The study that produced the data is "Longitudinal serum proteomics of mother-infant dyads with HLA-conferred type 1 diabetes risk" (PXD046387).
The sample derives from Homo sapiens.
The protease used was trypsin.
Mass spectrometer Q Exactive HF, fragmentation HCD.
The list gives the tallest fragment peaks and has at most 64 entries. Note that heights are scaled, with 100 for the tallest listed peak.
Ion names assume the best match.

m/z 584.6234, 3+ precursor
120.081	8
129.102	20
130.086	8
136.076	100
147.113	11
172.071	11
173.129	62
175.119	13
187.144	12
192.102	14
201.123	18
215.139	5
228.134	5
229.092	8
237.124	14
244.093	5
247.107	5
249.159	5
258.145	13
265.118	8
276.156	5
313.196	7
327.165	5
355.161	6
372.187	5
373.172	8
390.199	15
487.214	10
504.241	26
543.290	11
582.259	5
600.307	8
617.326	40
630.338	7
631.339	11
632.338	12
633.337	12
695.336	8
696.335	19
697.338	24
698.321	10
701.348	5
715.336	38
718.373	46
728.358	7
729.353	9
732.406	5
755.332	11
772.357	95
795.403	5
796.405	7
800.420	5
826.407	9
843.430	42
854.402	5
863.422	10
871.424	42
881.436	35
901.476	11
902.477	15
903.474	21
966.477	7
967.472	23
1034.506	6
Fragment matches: 129.102 is a1, 130.086 is y1-NH3, 136.076 is imm. Y, 147.113 is y1, 187.144 is TL-CO internal, 215.139 is TL internal, 228.134 is LN internal, 229.092 is NN internal, 237.124 is YT-CO internal, 244.093 is NE internal, 247.107 is YT-H2O internal, 258.145 is y2-H2O, 265.118 is YT internal, 276.156 is y2, 313.196 is b2, 372.187 is y3-H2O, 373.172 is y3-NH3, 390.199 is y3, 487.214 is y4-NH3, 504.241 is y4, 543.290 is b4, 600.307 is b5, 617.326 is y5, 701.348 is y6-NH3, 715.336 is b6, 718.373 is y6, 755.332 is b7-NH3, 772.357 is b7, 843.430 is a8, 854.402 is b8-NH3, 863.422 is y7-H2O, 871.424 is b8, 881.436 is y7
Best hit: [+43.0058]-LRTEGDGVYTLNNEK - leaning